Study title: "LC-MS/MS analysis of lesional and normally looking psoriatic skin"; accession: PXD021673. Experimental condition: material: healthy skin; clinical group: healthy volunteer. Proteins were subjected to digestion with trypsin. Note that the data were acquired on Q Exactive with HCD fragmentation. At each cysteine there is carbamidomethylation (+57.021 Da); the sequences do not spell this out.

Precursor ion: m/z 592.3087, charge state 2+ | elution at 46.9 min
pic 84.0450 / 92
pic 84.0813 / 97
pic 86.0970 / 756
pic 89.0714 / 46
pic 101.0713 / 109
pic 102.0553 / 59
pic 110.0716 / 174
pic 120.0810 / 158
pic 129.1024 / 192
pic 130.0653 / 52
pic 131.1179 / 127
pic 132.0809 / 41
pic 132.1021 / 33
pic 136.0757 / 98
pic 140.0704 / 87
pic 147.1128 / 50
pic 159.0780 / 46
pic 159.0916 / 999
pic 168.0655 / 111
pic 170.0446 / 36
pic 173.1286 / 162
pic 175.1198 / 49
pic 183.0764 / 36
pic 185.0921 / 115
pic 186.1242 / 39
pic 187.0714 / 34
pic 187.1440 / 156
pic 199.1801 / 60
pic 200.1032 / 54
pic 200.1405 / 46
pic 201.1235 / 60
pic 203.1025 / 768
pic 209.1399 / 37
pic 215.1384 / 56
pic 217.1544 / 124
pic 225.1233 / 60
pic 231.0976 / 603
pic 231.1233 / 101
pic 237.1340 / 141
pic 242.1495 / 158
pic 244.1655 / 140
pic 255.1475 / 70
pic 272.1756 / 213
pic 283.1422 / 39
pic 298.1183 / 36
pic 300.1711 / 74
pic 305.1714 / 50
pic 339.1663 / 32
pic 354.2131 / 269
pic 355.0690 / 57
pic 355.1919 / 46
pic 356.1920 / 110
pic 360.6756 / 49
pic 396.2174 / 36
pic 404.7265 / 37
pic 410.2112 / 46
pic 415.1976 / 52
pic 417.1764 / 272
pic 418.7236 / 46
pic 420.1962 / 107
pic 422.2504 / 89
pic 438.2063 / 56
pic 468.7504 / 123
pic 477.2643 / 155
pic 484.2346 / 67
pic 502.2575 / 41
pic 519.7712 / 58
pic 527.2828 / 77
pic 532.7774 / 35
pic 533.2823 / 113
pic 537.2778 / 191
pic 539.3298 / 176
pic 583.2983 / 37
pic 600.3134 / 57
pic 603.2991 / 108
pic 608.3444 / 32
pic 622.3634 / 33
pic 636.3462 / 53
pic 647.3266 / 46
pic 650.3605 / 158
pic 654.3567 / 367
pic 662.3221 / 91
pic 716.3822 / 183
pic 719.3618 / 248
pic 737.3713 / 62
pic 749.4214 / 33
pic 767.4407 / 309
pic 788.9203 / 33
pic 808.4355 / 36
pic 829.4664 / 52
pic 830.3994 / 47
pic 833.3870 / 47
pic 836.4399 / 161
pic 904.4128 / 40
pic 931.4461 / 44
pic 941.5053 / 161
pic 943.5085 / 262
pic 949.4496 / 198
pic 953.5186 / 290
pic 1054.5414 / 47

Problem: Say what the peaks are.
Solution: 217.1544 (y2 +VV); 354.2131 (y3 +H); 539.3298 (y5 +GK); 654.3567 (y6 +D); 767.4407 (y7 +L); 953.5186 (y8 +W); 477.2643 (y8^2); 231.0976 (b2 +TE); 417.1764 (b3 +W); 830.3994 (b7); 484.2346 (b8^2 +H); 636.3462 (y6-H2O); 468.7504 (y8-NH3^2); 532.7774 (y9-H2O^2); 949.4496 (b8-H2O); 203.1025 (a2); 583.2983 (precursor-H2O^2); 186.1242 (int. GK); 209.1399 (int. HV-CO); 237.1340 (int. HV); 272.1756 (int. WL-CO); 300.1711 (int. WL); 415.1976 (int. WLD); 422.2504 (int. GKHV); 438.2063 (int. DGKH); 84.0450 (E-H2O immonium); 84.0813 (K-NH3 immonium); 86.0970 (L/I immonium); 102.0553 (E immonium); 110.0716 (H immonium); 159.0916 (W immonium)

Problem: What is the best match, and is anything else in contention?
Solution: TEWLDGKHVV
Match probability: 99%
Lower-ranked matches: none